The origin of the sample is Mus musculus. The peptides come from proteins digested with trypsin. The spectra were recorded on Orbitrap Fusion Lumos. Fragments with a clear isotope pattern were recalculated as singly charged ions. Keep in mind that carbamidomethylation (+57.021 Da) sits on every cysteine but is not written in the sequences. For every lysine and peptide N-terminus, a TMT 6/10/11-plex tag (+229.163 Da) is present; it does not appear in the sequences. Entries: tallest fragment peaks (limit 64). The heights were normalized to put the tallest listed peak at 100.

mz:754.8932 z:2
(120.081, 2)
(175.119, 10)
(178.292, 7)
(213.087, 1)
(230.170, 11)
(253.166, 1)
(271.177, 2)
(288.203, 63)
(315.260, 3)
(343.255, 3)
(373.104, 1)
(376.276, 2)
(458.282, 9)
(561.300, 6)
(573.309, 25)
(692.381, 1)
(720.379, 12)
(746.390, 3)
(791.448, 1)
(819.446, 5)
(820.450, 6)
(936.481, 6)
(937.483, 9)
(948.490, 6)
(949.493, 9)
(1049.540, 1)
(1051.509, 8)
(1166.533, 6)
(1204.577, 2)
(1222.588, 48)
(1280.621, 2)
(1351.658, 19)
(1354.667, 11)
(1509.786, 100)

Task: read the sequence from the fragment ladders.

For the precursor at m/z 754.8932 in charge state 2+, the neutral mass is 1507.772 Da.

Reading from the C-terminal end, the y series starts at water plus a proton (19.018):
y1 175.119: +156.101 = R
y2 288.203: +113.084 = L/I
y 561.300: +273.097 = tentatively C(+57.02) + L/I, or S + W, order unknown
y 936.481: +375.181 = a gap, not read here
y 1051.509: +115.028 = D
y 1166.533: +115.024 = D
Difference between MH+ and the last y ion: 342.25 = L/I with the terminal +229.16

b series from the N-terminal end, starting value H+ (1.007):
b1 343.255: +342.248 = L/I with the terminal +229.16
b2 458.282: +115.027 = D
b3 573.309: +115.027 = D
b4 720.379: +147.070 = F
b5 819.446: +99.067 = V
b6 948.490: +129.044 = E
b7 1049.540: +101.050 = T

Between the cleavages of b 1049.540 and y 288.203, by the precursor mass: 172.04 = tentatively D + G, order unknown

Putting the steps together: LDDFVET[172.04]LR. This is not a full sequence. I and L are not distinguished.

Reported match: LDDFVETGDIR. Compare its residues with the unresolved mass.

- GD: calculated 172.048, observed 172.04
Peptide mass: 1507.772 Da (calculated).

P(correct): 0.99
Marked peaks:
175.119 y1+
288.203 y2+
561.300 y5+
936.481 y8+
1051.509 y9+
1166.533 y10+
343.255 b1+
458.282 b2+
573.309 b3+
720.379 b4+
819.446 b5+
948.490 b6+
1049.540 b7+
271.177 y2-NH3+
315.260 a1+
692.381 a4+
791.448 a5+
120.081 imm(F)
230.170 tag ion